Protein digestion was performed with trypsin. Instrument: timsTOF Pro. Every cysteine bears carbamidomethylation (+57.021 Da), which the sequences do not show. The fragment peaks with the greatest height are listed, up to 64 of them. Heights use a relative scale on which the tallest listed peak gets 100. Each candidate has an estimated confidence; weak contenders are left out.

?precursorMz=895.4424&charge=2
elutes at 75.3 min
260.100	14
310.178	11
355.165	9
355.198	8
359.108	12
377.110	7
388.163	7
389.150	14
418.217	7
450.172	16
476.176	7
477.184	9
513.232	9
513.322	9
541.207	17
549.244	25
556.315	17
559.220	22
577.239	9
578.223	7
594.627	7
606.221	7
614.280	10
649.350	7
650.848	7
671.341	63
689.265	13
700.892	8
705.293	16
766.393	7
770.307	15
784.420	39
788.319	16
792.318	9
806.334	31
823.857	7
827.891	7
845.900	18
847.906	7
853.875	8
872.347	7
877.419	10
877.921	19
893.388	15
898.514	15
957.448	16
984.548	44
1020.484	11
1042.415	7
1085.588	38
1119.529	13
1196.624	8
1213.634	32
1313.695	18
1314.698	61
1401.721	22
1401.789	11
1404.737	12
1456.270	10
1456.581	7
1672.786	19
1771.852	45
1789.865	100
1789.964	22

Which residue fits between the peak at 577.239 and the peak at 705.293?
Gap: 128.054 | Match: glutamine (Q) | Residue mass: 128.059

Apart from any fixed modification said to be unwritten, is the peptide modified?
No, there is none to report.

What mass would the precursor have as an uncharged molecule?
From (m/z − 1.00728) × 2 we get 1788.870 Da.

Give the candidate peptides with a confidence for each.
VCESTQTSIIDFVYK, secure, 99%

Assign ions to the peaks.
310.178: y2, 556.315: y4, 671.341: y5, 784.420: y6, 984.548: y8, 1085.588: y9, 1213.634: y10, 1314.698: y11, 1401.721: y12, 845.900: y14++, 389.150: b3, 476.176: b4, 577.239: b5, 705.293: b6, 806.334: b7, 1119.529: b10, 1196.624: y10-NH3, 649.350: y11-NH3++, 1672.786: y14-H2O, 559.220: b5-H2O, 788.319: b7-H2O, 1789.865: precursor, 377.110: internal CES

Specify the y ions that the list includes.
y2, y4, y5, y6, y8, y9, y10, y11, y12 and y14.